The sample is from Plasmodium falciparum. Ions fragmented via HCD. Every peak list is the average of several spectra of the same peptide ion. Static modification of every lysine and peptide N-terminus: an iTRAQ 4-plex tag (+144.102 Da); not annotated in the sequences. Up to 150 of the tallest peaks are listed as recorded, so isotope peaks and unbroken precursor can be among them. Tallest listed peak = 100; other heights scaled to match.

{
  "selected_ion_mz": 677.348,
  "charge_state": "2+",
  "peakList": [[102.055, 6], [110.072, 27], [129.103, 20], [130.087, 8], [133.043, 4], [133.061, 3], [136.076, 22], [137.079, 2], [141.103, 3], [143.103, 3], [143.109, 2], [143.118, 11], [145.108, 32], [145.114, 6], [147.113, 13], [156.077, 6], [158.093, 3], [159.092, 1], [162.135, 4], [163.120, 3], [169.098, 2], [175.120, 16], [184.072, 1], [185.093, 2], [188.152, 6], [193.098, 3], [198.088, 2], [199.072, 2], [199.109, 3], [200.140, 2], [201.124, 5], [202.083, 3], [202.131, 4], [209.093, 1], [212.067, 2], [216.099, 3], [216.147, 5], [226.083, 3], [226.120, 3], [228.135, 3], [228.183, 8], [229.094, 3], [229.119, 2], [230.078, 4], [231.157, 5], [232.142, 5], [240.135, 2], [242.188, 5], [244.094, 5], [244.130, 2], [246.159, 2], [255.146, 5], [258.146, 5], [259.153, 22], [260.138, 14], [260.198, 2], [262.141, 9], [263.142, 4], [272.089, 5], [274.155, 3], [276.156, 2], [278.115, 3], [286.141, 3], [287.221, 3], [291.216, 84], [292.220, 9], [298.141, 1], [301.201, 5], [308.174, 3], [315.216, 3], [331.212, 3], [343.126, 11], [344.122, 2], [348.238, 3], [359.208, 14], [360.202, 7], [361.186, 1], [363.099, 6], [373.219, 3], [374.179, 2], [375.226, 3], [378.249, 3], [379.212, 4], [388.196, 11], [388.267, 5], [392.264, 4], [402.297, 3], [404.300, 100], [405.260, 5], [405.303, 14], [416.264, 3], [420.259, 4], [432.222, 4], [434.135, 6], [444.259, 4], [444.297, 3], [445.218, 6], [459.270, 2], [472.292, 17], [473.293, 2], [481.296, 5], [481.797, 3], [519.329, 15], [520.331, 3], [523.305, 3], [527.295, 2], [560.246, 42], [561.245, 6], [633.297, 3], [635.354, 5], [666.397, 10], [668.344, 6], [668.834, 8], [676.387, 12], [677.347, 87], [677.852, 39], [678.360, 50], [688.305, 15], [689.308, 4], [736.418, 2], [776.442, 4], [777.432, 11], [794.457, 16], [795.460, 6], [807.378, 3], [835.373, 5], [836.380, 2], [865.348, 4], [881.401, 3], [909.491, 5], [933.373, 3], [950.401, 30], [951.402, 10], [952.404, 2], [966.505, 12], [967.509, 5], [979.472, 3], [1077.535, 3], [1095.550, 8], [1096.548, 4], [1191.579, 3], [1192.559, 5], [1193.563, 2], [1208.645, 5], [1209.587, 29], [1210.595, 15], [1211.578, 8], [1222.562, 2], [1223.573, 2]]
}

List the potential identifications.
NEGDQFDLK (confidence 99%)

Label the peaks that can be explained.
immonium E = 102.055, tag ion = 145.108, internal DL-28 = 201.124, internal DQ-28 = 216.099, internal DL = 229.119, a1 = 231.157, internal DQ = 244.094, b1 = 259.153, y1 = 291.216, y1+i = 292.220, a2 = 360.202, b2 = 388.196, y2 = 404.300, y2+i = 405.303, b3 = 445.218, y3 = 519.329, y3+i = 520.331, b4 = 560.246, b4+i = 561.245, y4 = 666.397, precursor-18^2 = 668.344, precursor-17^2 = 668.834, precursor^2 = 677.347, precursor^2+i = 677.852, precursor^2+2i = 678.360, b5 = 688.305, b5+i = 689.308, y5-18 = 776.442, y5-17 = 777.432, y5 = 794.457, y5+i = 795.460, a6 = 807.378, b6 = 835.373, b6+i = 836.380, y6 = 909.491, b7-17 = 933.373, b7 = 950.401, b7+i = 951.402, b7+2i = 952.404, y7 = 966.505, y7+i = 967.509, y8-18 = 1077.535, y8 = 1095.550, y8+i = 1096.548

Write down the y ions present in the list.
y1, y2, y3, y4, y5, y6, y7 and y8.

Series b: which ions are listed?
b1, b2, b3, b4, b5, b6 and b7.